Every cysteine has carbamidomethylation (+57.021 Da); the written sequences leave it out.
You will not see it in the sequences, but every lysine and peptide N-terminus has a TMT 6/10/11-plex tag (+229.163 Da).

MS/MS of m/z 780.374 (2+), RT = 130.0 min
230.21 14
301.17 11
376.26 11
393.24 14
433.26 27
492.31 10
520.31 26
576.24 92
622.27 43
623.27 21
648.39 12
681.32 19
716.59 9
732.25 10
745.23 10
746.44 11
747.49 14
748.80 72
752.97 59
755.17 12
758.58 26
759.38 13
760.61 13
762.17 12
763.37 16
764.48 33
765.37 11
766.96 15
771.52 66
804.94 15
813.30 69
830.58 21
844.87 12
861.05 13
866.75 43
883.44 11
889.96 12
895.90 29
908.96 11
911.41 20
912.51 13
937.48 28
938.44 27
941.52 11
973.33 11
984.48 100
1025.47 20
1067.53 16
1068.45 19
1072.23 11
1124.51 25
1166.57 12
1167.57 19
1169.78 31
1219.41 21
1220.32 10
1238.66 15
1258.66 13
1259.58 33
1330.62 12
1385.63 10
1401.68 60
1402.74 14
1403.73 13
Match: ACDTSFNVNFR
Match probability: 99%
Modifications: only the fixed ones | Theoretical neutral mass: 1558.7401 Da | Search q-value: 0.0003 | Source protein: L-xylulose reductase (Dcxr, Q920P0) | Protein positions: 99-109 | Organism: Rattus norvegicus | Termini: one end was not made by the enzyme | Order not fixed by the main ion series: C2-D3
Fragment assignments:
984.48 → y8+
576.24 → b3+
771.52 → precursor-H2O++
1259.58 → y10+
764.48 → b5+
433.26 → a2+
1124.51 → b8+
911.41 → b6+
1025.47 → b7+
1238.66 → b9+
912.51 → b6+ isotope
765.37 → b5+ isotope
883.44 → y7+
301.17 → b1+
1385.63 → b10+

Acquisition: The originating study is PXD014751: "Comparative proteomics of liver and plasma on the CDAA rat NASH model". This one is from Rattus norvegicus. Recorded for this sample: strain: Han Wistar (RjHan:WI); time: 12 weeks on diet; diet: CDAA and CSAA animals mixed in one TMT plex. The protease used was trypsin. Instrument used: Orbitrap Fusion Lumos. Fragmentation used: CID. The fragment scans are low resolution (about ±0.5 m/z).